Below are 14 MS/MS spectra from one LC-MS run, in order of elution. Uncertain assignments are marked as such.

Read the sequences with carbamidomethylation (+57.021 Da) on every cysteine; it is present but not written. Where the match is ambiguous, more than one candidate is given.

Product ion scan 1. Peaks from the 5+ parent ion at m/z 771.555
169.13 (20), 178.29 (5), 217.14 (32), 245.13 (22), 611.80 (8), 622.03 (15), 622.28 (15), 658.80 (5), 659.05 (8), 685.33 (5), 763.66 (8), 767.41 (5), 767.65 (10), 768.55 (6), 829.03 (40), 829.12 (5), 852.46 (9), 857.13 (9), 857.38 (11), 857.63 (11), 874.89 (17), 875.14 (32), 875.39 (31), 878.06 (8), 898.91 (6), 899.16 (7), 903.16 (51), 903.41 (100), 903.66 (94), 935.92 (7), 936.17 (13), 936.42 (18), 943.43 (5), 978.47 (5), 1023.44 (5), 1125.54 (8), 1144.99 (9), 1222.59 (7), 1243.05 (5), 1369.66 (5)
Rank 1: LMLANGQHEVEFPVDQCMNFHADNLSLHENGMR 0.60
Peak identities: a_2 = 217.14 | b_2 = 245.13 | b_11^2 = 611.80 | b_12^2 = 685.33 | y_19^3 = 763.66 | y_21^3 = 829.03 | y_22^3 = 878.06 | y_17^2 = 1023.44 | y_19^2 = 1144.99 | b_11 = 1222.59 | y_21^2 = 1243.05 | b_12 = 1369.66

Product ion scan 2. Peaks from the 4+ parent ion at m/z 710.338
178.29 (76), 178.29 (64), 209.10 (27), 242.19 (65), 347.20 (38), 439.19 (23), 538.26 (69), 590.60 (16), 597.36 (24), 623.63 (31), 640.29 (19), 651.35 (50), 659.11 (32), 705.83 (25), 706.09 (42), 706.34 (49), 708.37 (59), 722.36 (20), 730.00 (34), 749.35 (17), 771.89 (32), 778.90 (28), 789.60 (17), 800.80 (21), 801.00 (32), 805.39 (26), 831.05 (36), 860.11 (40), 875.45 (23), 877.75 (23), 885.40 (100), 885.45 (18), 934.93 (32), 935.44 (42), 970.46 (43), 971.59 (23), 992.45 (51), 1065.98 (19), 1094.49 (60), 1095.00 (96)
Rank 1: HATEVLGFDVCLDHHADDFAEQLAK 0.90
Elemental formula: C124H184N34O41S
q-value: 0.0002
From protein: NADPH-dependent curcumin reductase (curA, P76113)
Position in protein: 189-213
Taxon: Escherichia coli
Residues the ladder does not order: H1-A2, T3-E4, L12-K25
Peak identities: b_2 = 209.10 | b_4 = 439.19 | b_5 = 538.26 | y_15^3 = 590.60 | y_16^3 = 623.63 | b_6 = 651.35 | parent-H2O^4 = 705.83 | parent-NH3^4 = 706.09 | parent-NH3^4 13C = 706.34 | b_7 = 708.37 | y_19^3 = 730.00 | y_14^2 = 805.39 | y_15^2 = 885.40 | y_16^2 = 934.93 | y_16^2 13C = 935.44 | b_9 = 970.46 | y_17^2 = 992.45 | y_18^2 = 1065.98 | y_19^2 = 1094.49 | y_19^2 13C = 1095.00

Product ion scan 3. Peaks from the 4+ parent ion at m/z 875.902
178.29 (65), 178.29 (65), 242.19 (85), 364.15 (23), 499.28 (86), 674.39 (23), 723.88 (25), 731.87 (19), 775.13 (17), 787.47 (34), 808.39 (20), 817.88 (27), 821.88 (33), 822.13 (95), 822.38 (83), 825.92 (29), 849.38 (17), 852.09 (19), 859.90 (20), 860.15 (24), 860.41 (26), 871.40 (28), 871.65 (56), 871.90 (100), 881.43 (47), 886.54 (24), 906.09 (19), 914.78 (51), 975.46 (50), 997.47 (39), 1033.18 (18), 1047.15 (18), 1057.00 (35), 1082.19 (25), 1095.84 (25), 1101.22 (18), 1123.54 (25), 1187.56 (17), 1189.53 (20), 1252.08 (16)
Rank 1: SEFM(+15.99)TM(+15.99)TSGTGLLYSTFSHYDDVRPGEVGQR 0.90
Elemental formula: C150H226N40O53S2
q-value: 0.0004
From protein: Large ribosomal subunit assembly factor BipA (bipA, P0A3B3)
Position in protein: 453-483
Taxon: Escherichia coli
Residues the ladder does not order: S1-E2, T5-M6, T7-S8, G9-L13, S15-T16, F17-D22, V23-R31
Peak identities: b_3 = 364.15 | y_9^2 = 499.28 | y_29^4 = 821.88 | y_29^4 13C = 822.13 | y_29^4 13C2 = 822.38 | y_23^3 = 852.09 | parent-CH4SO^4 = 859.90 | parent-CH4SO^4 13C = 860.15 | parent-CH4SO^4 13C2 = 860.41 | parent-H2O^4 = 871.40 | parent-NH3^4 = 871.65 | parent-NH3^4 13C = 871.90 | y_15^2 = 881.43 | y_25^3 = 914.78 | y_17^2 = 975.46 | y_27^3 = 997.47 | y_18^2 = 1057.00

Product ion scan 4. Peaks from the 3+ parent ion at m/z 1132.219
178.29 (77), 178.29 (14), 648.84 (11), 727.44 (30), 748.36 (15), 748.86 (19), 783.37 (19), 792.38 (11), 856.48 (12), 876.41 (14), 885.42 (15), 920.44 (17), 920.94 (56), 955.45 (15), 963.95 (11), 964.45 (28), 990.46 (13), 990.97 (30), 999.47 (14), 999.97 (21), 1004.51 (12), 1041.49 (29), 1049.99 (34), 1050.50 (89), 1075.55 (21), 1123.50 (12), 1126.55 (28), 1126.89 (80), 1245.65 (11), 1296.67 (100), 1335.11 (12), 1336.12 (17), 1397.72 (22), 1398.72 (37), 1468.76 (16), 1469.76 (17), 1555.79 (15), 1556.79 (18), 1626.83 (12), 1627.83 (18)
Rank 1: LNAFHAHGVYGEAQSWASATPEDVEPLADALK 0.90
Elemental formula: C152H224N40O49
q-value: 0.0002
From protein: Putative glycyl-radical enzyme activating enzyme YjjW (yjjW, P39409)
Position in protein: 242-273
Taxon: Escherichia coli
Residues the ladder does not order: L1-Q14, S15-W16, P21-V24, P26-K32
Peak identities: y_12^2 = 648.84 | y_7 = 727.44 | b_14^2 = 748.36 | b_14^2 13C = 748.86 | y_8 = 856.48 | b_17^2 = 920.44 | b_18-NH3^2 = 955.45 | b_18^2 = 963.95 | b_19-H2O^2 = 990.46 | b_19-H2O^2 13C = 990.97 | b_19^2 = 999.47 | b_19^2 13C = 999.97 | b_20-NH3^2 = 1041.49 | b_20^2 = 1049.99 | parent-NH3^3 = 1126.55 | parent-NH3^3 13C = 1126.89 | y_12 = 1296.67 | y_13 = 1397.72 | y_13 13C = 1398.72 | y_14 = 1468.76 | y_14 13C = 1469.76 | y_15 = 1555.79 | y_15 13C = 1556.79 | y_16 = 1626.83 | y_16 13C = 1627.83

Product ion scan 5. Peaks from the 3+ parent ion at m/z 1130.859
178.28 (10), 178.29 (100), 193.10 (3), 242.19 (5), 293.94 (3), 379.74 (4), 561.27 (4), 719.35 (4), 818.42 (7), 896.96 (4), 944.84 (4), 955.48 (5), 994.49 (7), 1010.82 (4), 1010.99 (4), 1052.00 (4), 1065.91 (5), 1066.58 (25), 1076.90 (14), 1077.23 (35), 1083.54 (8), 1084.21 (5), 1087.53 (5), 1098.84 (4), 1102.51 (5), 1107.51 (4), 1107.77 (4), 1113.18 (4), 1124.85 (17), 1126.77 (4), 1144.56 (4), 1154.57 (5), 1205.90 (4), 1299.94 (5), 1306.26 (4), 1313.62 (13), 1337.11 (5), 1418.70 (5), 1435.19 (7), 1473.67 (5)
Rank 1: EACQYISDHLADSNFDIASVAQHVCLSPSR 0.90
Elemental formula: C143H220N42O50S2
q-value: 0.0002
From protein: Arabinose operon regulatory protein (araC, P0A9E1)
Position in protein: 181-210
Taxon: Escherichia coli
Residues the ladder does not order: E1-C3, Q4-I6, S7-L10, S13-V20, C25-R30
Peak identities: y_6 = 719.35 | y_7 = 818.42 | y_8 = 955.48 | y_18^2 = 994.49 | y_27^3 = 1010.82 | y_19^2 = 1052.00 | y_9 = 1083.54 | y_20^2 = 1087.53 | parent-H2O^3 = 1124.85 | y_10 = 1154.57 | y_24^2 = 1313.62

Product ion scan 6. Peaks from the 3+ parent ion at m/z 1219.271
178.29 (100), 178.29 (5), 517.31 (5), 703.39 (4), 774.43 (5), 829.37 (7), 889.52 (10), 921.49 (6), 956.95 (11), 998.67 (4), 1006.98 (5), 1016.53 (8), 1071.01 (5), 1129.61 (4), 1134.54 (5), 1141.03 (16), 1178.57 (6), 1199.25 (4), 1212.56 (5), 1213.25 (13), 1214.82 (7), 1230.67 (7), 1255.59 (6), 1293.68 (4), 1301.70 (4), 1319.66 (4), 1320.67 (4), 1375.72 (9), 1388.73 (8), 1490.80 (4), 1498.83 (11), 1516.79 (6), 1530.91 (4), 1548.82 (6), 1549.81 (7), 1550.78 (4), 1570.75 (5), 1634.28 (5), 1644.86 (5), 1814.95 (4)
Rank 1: (-17.03)-QYHPDKFASGSQAEQLAAVQQSATINQAWQTLR 0.90
Elemental formula: C160H243N47O52
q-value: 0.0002
From protein: Co-chaperone protein HscB (hscB, P0A6M1)
Position in protein: 30-62
Taxon: Escherichia coli
Residues the ladder does not order: Q1-Q15, L16-A17, N26-Q27, T31-R33
Peak identities: y_4 = 517.31 | y_5 = 703.39 | y_6 = 774.43 | b_15^2 = 829.37 | b_18^2 = 956.95 | y_8 = 1016.53 | y_9 = 1129.61 | b_21^2 = 1134.54 | y_10 = 1230.67 | b_24-NH3^2 = 1255.59 | y_11 = 1301.70 | y_12 = 1388.73 | y_13 = 1516.79 | b_30^2 = 1634.28 | y_14 = 1644.86 | y_16 = 1814.95

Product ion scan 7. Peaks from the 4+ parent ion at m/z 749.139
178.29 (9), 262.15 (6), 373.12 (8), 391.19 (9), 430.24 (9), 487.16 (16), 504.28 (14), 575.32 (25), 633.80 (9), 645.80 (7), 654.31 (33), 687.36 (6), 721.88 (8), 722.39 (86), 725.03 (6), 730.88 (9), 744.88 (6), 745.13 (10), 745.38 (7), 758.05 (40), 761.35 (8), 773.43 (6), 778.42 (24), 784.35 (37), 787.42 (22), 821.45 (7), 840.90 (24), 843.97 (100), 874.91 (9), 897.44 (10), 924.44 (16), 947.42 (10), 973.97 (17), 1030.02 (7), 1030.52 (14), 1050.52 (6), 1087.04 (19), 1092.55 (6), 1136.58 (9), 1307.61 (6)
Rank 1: VGVEAVREDHPLASLLPCDNVFAIESR 0.99
Elemental formula: C130H209N37O42S
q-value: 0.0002
From protein: Bifunctional aspartokinase/homoserine dehydrogenase 2 (metL, P00562)
Position in protein: 750-776
Taxon: Escherichia coli
Residues the ladder does not order: V1-H10, P11-A13, P17-C18, S26-R27
Peak identities: y_2 = 262.15 | int. PCD = 373.12 | y_3 = 391.19 | int. PCDN = 487.16 | y_4 = 504.28 | y_5 = 575.32 | y_11-NH3^2 = 645.80 | y_11^2 = 654.31 | b_13^2 = 687.36 | b_14-H2O^2 = 721.88 | y_6 = 722.39 | b_20^3 = 725.03 | b_14^2 = 730.88 | parent-NH3^4 = 744.88 | parent-NH3^4 13C = 745.13 | parent-NH3^4 13C2 = 745.38 | b_21^3 = 758.05 | b_15-H2O^2 = 778.42 | b_15^2 = 787.42 | y_7 = 821.45 | b_16^2 = 843.97 | b_19^2 = 1030.02 | b_19^2 13C = 1030.52 | y_9 = 1050.52 | b_20^2 = 1087.04 | b_10 = 1092.55 | b_21^2 = 1136.58 | y_11 = 1307.61

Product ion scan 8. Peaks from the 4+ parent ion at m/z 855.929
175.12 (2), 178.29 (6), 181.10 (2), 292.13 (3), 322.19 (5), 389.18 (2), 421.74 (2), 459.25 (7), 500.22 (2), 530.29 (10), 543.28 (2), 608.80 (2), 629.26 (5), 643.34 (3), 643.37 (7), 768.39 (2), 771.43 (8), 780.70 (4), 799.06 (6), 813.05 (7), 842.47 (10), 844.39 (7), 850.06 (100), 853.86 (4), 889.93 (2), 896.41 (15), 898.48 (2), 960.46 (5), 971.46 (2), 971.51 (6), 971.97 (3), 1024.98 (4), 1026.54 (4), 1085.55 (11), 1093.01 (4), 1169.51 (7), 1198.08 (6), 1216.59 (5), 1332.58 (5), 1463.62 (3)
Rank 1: GHYTQLVVQPLGWYNEPLTVVMHGDDAPQR 0.60
Peak identities: y_1 = 175.12 | y_14^2 = 768.39 | y_21^3 = 799.06 | y_16^2 = 889.93 | b_8 = 898.48 | y_17^2 = 971.46 | y_17^2 13C = 971.97 | b_9 = 1026.54 | y_19^2 = 1093.01 | y_21^2 = 1198.08

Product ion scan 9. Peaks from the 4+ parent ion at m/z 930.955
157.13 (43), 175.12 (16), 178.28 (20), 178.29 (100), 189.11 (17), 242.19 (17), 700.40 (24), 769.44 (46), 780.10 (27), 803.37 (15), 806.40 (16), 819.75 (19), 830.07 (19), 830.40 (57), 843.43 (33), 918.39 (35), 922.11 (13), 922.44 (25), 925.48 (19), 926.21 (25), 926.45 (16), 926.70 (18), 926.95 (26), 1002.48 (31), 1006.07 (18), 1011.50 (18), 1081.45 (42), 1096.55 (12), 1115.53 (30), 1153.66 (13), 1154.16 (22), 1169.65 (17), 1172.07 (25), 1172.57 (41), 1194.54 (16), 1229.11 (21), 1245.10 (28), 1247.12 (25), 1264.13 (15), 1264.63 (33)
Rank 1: GFAWLYQHYYHQPLQAPEIIALYDQGDEQAR 0.90
Elemental formula: C173H242N44O49
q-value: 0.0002
From protein: N-acetyl-D-glucosamine kinase (nagK, P75959)
Position in protein: 193-223
Taxon: Escherichia coli
Residues the ladder does not order: G1-A16, P17-E18, I20-A21, Q25-A30
Peak identities: y_1 = 175.12 | y_7 = 803.37 | y_8 = 918.39 | parent-H2O^4 = 926.45 | parent-NH3^4 = 926.70 | parent-NH3^4 13C = 926.95 | b_16^2 = 1002.48 | y_9 = 1081.45 | b_18^2 = 1115.53 | b_19^2 = 1172.07 | b_19^2 13C = 1172.57 | y_10 = 1194.54 | b_21^2 = 1264.13 | b_21^2 13C = 1264.63

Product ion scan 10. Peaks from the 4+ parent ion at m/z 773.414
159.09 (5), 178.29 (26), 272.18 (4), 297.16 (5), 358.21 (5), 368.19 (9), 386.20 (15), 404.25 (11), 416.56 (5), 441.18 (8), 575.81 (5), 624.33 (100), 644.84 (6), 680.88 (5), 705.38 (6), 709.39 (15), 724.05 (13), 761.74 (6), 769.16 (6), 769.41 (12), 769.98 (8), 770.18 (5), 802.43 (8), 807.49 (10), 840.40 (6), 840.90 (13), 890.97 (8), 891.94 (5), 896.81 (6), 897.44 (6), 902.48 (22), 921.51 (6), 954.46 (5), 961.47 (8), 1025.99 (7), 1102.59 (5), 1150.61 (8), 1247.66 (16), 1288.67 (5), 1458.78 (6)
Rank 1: ASVGAPPDILGPLGQNWGLPPMDPHIITAR 0.90
Elemental formula: C140H220N38O39S
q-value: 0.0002
From protein: 4-alpha-glucanotransferase (malQ, P15977)
Position in protein: 397-426
Taxon: Escherichia coli
Residues the ladder does not order: A1-A5, P6-I9, G11-N16, P21-D23, P24-R30
Peak identities: Imm-W = 159.09 | b_4-H2O = 297.16 | a_5 = 358.21 | b_5-H2O = 368.19 | b_5 = 386.20 | y_7^2 = 404.25 | y_11^3 = 416.56 | int. PPMD = 441.18 | y_10^2 = 575.81 | y_11^2 = 624.33 | y_12^2 = 680.88 | y_13^2 = 709.39 | y_20^3 = 724.05 | y_21^3 = 761.74 | parent-NH3^4 = 769.16 | parent-NH3^4 13C = 769.41 | y_14^2 = 802.43 | y_7 = 807.49 | y_25^3 = 902.48 | b_10 = 921.51 | y_10 = 1150.61 | y_11 = 1247.66

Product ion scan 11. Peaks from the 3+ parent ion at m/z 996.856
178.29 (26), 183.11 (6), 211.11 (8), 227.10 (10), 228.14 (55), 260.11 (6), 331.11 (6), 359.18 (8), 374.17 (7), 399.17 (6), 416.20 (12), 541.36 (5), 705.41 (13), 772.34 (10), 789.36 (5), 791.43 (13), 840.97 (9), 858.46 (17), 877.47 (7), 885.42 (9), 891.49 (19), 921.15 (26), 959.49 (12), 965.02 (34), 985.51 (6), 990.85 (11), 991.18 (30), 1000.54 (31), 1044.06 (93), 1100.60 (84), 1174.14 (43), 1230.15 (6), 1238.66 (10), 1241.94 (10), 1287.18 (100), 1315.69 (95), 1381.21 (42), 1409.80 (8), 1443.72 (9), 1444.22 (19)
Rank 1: LNMGPEFLSAFTVGDQLLWGAAEPLRR 0.99
Elemental formula: C136H210N36O38S
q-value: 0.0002
From protein: Aspartate-semialdehyde dehydrogenase (asd, P0A9R0)
Position in protein: 335-361
Taxon: Escherichia coli
Residues the ladder does not order: L1-N2, G14-D15, Q16-E23, P24-R27
Peak identities: b_2-NH3 = 211.11 | int. PE = 227.10 | b_2 = 228.14 | b_3 = 359.18 | int. PEF = 374.17 | b_4-NH3 = 399.17 | b_4 = 416.20 | y_4 = 541.36 | y_12^2 = 705.41 | b_7-NH3 = 772.34 | b_7 = 789.36 | y_14^2 = 791.43 | y_15^2 = 840.97 | y_24^3 = 877.47 | b_8-NH3 = 885.42 | y_16^2 = 891.49 | y_25^3 = 921.15 | y_17^2 = 965.02 | parent-H2O^3 = 990.85 | parent-NH3^3 = 991.18 | y_18^2 = 1000.54 | y_19^2 = 1044.06 | y_20^2 = 1100.60 | y_21^2 = 1174.14 | y_22-NH3^2 = 1230.15 | y_22^2 = 1238.66 | y_23^2 = 1287.18 | y_24^2 = 1315.69 | y_25^2 = 1381.21 | y_12 = 1409.80

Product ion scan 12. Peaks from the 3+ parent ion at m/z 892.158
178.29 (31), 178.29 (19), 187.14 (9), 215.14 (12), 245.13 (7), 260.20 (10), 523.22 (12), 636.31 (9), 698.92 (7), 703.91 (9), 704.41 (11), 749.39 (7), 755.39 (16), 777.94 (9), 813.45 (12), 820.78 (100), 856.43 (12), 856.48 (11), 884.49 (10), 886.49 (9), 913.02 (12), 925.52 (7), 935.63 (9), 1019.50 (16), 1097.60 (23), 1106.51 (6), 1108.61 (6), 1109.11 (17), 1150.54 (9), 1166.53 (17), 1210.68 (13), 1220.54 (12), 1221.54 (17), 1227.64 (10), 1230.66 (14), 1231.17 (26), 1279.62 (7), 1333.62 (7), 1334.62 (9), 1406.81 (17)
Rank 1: LTPFYDIISAFPVLGGTGIHISDLK 0.90
Elemental formula: C127H196N28O35
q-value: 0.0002
From protein: Serine/threonine-protein kinase toxin HipA (hipA, P23874)
Position in protein: 327-351
Taxon: Escherichia coli
Residues the ladder does not order: L1-T2, P3-F4, Y5-I7, S9-F11, P12-V13, G15-D23, L24-K25
Peak identities: a_2 = 187.14 | b_2 = 215.14 | y_2 = 260.20 | int. PFYD = 523.22 | int. PFYDI = 636.31 | y_14^2 = 703.91 | y_14^2 13C = 704.41 | int. PFYDII = 749.39 | y_23^3 = 820.78 | y_17^2 = 856.48 | y_18^2 = 913.02 | y_11 = 1097.60 | y_21^2 = 1108.61 | y_12 = 1210.68 | y_23^2 = 1230.66 | y_23^2 13C = 1231.17 | y_14 = 1406.81

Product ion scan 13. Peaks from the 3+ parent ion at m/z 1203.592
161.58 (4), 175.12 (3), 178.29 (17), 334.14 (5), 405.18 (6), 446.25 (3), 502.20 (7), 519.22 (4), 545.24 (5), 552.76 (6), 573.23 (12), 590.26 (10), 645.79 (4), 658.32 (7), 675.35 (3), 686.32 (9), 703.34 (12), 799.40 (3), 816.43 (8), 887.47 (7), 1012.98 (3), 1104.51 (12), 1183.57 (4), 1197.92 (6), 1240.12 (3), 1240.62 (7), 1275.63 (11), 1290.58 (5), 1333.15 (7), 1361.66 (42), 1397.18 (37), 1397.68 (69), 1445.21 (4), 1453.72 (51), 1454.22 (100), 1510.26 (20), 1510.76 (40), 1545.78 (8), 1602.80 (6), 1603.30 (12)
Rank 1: FGEANAILAGDALQTLAFSILSDADMPEVSDRDR 0.90
Elemental formula: C155H246N42O55S
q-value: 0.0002
From protein: Farnesyl diphosphate synthase (ispA, P22939)
Position in protein: 105-138
Taxon: Escherichia coli
Residues the ladder does not order: F1-E3, Q14-D23, A24-D25, M26-D31, R32-D33
Peak identities: y_1 = 175.12 | b_3 = 334.14 | b_4 = 405.18 | y_3 = 446.25 | b_5-NH3 = 502.20 | b_5 = 519.22 | y_9^2 = 552.76 | b_6-NH3 = 573.23 | b_6 = 590.26 | y_11^2 = 645.79 | a_7 = 675.35 | b_7-NH3 = 686.32 | b_7 = 703.34 | b_8-NH3 = 799.40 | b_8 = 816.43 | b_9 = 887.47 | y_9 = 1104.51 | y_21^2 = 1183.57 | parent-NH3^3 = 1197.92 | y_22^2 = 1240.12 | y_22^2 13C = 1240.62 | y_23^2 = 1275.63 | y_11 = 1290.58 | y_24^2 = 1333.15 | y_25^2 = 1361.66 | y_26^2 = 1397.18 | y_26^2 13C = 1397.68 | y_27-NH3^2 = 1445.21 | y_27^2 = 1453.72 | y_27^2 13C = 1454.22 | y_28^2 = 1510.26 | y_28^2 13C = 1510.76 | y_29^2 = 1545.78 | y_30^2 = 1602.80 | y_30^2 13C = 1603.30

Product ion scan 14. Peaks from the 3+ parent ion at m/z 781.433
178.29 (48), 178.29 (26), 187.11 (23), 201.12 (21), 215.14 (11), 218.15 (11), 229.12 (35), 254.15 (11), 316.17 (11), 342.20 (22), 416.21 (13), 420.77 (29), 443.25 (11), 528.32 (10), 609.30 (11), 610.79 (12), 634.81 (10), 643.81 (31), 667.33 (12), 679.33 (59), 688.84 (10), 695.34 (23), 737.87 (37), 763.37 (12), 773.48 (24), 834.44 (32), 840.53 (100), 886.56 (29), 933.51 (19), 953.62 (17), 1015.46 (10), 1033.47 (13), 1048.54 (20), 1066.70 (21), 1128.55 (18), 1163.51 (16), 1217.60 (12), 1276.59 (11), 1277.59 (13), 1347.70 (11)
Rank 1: ACNVLDFDDLILLPTLLLQR 0.60
Peak identities: int. DLI = 342.20 | y_7^2 = 420.77 | y_7 = 840.53 | y_8 = 953.62 | y_9 = 1066.70 | b_10 = 1163.51 | b_11 = 1276.59 | b_11 13C = 1277.59

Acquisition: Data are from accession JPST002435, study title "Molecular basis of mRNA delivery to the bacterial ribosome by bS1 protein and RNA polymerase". Derived from Escherichia coli. Experimental condition: fraction: peptide SEC fraction 6. The proteins underwent trypsin digestion. Which instrument and fragmentation? Orbitrap Fusion Lumos and HCD.